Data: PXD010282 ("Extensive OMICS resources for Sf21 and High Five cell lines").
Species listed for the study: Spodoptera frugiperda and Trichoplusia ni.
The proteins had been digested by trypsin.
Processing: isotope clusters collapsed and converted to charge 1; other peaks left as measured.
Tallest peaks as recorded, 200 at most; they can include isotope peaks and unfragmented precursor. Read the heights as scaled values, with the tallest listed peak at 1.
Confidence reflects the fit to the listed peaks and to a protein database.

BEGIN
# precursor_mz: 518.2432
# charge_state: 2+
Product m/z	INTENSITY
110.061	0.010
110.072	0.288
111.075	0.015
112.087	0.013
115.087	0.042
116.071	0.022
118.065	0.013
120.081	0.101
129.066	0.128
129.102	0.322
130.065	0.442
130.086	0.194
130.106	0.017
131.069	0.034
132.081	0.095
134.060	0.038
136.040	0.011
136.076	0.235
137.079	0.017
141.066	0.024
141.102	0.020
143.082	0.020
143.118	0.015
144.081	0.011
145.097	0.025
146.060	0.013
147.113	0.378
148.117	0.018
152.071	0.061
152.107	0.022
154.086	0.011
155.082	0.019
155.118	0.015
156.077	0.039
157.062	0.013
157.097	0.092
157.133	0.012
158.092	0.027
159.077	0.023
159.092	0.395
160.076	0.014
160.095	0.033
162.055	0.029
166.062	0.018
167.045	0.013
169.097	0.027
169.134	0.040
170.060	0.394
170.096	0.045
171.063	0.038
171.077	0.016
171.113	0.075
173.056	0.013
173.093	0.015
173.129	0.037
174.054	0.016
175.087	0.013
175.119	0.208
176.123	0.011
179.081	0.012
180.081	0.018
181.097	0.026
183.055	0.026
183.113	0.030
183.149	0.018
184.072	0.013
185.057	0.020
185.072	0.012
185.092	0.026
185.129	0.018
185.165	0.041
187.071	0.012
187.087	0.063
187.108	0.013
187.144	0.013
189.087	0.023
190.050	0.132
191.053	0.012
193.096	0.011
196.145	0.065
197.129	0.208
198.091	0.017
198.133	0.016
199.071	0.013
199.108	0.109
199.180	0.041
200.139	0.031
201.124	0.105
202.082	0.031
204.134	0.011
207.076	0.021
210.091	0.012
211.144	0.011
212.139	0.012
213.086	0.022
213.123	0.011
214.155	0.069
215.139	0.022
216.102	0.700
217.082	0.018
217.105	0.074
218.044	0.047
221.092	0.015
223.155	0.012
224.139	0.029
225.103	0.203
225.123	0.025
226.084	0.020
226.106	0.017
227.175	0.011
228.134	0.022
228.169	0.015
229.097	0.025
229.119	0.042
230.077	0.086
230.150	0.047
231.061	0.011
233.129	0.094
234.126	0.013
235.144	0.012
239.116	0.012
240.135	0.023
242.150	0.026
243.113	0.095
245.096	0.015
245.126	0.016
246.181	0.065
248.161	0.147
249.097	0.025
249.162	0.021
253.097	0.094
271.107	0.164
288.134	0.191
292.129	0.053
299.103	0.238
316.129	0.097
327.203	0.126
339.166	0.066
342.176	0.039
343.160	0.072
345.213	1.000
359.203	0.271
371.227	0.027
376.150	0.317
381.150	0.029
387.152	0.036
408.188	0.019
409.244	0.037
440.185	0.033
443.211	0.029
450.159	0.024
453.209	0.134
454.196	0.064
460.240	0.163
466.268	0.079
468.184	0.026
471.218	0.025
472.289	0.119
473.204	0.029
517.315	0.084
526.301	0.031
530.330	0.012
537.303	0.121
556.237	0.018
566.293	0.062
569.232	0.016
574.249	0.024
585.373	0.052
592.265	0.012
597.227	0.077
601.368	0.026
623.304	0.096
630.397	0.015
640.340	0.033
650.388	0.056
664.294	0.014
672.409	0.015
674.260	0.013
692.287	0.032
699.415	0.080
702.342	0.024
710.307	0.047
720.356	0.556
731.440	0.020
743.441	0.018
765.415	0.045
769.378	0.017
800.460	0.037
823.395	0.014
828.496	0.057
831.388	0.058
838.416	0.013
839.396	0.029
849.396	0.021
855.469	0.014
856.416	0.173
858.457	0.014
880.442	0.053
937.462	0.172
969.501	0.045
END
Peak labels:
147.11  y1 +K
248.16  y2 +T
345.21  y3 +P
460.24  y4 +D
623.30  y5 +Y
720.36  y6 +P
849.40  y7 +E
316.13  b2 +WE
129.10  y1-H2O
130.09  y1-NH3
230.15  y2-H2O
327.20  y3-H2O
443.21  y4-NH3
702.34  y6-H2O
831.39  y7-H2O
288.13  a2
376.15  int. PYD
473.20  int. PYDP
574.25  int. PYDPT
136.08  immonium Y
159.09  immonium W
130.11  y1-H2O M+1
137.08  immonium Y M+1
148.12  y1 M+1
160.10  immonium W M+1
249.16  y2 M+1
Plausible peptides:
1) WEPYDPTK (99%)
Formula: C49H66N10O15
Calculated mass: 1034.4709 Da
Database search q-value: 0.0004
Neutral mass: 1034.472 Da